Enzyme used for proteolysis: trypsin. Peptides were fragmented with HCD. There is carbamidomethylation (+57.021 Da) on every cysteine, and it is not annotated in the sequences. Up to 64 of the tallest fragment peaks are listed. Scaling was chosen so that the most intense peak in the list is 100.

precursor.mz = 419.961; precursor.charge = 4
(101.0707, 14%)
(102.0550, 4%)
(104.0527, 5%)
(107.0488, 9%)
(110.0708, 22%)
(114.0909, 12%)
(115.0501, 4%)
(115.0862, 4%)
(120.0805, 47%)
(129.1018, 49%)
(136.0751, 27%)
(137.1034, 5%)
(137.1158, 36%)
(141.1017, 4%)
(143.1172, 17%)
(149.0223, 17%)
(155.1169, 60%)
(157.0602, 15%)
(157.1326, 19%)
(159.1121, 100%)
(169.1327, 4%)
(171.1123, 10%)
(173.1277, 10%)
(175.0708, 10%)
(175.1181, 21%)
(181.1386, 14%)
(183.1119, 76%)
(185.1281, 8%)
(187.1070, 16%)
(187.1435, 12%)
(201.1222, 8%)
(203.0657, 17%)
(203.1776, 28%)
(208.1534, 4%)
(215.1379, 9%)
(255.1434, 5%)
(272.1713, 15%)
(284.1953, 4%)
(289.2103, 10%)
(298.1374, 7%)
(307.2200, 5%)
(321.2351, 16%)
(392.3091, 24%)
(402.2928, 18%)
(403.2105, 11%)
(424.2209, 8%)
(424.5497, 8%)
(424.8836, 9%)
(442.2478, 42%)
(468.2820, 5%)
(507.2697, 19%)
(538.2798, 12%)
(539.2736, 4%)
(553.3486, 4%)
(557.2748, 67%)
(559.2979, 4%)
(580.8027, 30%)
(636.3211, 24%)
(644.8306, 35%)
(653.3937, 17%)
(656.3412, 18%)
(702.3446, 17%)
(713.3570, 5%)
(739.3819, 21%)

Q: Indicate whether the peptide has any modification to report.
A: Modifications to report: none.

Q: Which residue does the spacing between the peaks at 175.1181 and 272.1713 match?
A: Measured gap 97.0532 versus residue mass 97.0528: a match to proline (P).

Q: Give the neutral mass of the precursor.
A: Applying (m/z − 1.00728) × 4 yields 1675.815 Da.

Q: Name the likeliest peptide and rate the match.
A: SVSDQFYRYKMPR (confident, 99%)

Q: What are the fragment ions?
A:
  101.0707 imm Q
  104.0527 imm M
  120.0805 imm F
  136.0751 imm Y
  159.1121 a2
  175.1181 y1
  187.1070 b2
  255.1434 y2-NH3
  272.1713 y2
  403.2105 y3
  507.2697 y7^2+
  580.8027 y8^2+
  636.3211 y9-NH3^2+
  644.8306 y9^2+
  702.3446 y10^2+

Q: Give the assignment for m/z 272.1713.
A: The identity of the m/z 272.1713 peak is y2: the last 2 residues (PR), charge 1+.

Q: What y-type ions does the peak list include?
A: y1, y2, y3, y7, y8, y9 and y10.

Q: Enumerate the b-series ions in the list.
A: b2.

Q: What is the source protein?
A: Eukaryotic translation initiation factor 5 (EIF5, P55010), residues 8 to 20.